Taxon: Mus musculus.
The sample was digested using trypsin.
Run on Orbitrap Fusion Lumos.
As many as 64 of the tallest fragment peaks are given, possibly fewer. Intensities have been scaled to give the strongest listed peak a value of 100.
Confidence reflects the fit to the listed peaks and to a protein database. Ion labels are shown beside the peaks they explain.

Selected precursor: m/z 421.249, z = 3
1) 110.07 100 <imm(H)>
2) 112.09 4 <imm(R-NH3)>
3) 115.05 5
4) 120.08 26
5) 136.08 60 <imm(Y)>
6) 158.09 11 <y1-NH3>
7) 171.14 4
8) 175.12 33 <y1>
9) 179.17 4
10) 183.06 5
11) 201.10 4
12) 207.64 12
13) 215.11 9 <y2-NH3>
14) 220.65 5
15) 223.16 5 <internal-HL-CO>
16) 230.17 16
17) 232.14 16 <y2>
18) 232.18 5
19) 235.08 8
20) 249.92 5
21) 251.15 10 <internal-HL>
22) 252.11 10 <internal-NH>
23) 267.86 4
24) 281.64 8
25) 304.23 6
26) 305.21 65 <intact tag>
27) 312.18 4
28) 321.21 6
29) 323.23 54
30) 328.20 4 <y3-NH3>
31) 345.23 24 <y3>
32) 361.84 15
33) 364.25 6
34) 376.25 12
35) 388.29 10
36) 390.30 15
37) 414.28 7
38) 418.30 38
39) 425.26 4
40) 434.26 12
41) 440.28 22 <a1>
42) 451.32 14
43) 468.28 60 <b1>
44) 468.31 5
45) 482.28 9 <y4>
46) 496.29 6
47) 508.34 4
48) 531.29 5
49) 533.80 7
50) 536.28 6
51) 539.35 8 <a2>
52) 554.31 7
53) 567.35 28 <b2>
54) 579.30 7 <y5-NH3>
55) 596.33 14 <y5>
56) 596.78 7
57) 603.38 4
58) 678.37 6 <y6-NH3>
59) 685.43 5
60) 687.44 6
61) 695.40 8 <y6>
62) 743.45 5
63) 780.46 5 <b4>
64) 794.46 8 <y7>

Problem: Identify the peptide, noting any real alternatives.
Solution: [+304.2071]-YVVNHLGR (99%)

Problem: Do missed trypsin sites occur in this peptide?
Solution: Count: 0.